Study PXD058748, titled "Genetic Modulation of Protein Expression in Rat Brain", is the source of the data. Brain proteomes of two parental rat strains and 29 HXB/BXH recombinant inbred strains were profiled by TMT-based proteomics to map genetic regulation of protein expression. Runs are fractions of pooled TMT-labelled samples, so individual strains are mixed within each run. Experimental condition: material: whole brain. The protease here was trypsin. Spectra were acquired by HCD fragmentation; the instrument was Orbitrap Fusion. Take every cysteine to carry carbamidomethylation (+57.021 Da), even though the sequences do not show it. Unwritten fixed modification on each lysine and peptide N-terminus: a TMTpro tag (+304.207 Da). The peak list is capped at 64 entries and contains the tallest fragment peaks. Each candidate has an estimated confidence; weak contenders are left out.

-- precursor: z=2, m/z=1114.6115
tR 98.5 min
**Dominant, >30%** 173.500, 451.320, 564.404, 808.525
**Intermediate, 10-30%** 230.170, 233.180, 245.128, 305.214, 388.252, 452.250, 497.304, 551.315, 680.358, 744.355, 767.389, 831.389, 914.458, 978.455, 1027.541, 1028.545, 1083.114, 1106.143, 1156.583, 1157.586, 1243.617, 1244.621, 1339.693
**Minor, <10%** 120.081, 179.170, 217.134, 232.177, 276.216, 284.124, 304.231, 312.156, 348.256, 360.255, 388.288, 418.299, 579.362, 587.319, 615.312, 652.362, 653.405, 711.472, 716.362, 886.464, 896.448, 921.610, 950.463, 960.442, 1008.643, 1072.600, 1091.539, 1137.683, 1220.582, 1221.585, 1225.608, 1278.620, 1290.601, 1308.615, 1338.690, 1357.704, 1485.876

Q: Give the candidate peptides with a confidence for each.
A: M[Oxidation]YESFIESLPFLK (99%)

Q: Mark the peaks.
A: 808.53 (y(4)), 451.32 (y(1)), 564.40 (y(2)), 305.21 (intact tag), 680.36 (b(3)-CH4SO), 914.46 (b(5)-CH4SO), 452.25 (b(1)), 767.39 (b(4)-CH4SO), 978.46 (b(5)), 1244.62 (b(8)-CH4SO M+1), 1028.55 (b(6)-CH4SO M+1), 1157.59 (b(7)-CH4SO M+1), 744.36 (b(3)), 245.13 (internal-PF), 831.39 (b(4)), 1027.54 (b(6)-CH4SO), 551.32 (b(2)-CH4SO), 1156.58 (b(7)-CH4SO), 1243.62 (b(8)-CH4SO), 1008.64 (y(6)), 120.08 (immonium F), 1137.68 (y(7)), 1091.54 (b(6)), 921.61 (y(5)), 1221.59 (b(7) M+1), 615.31 (b(2)), 1220.58 (b(7)), 950.46 (a(5)), 217.13 (internal-PF-CO), 587.32 (a(2)), 960.44 (b(5)-H2O), 716.36 (a(3)), 711.47 (y(3))

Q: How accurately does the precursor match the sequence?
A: The calculated m/z is 1114.6121, so the error is -0.5 ppm.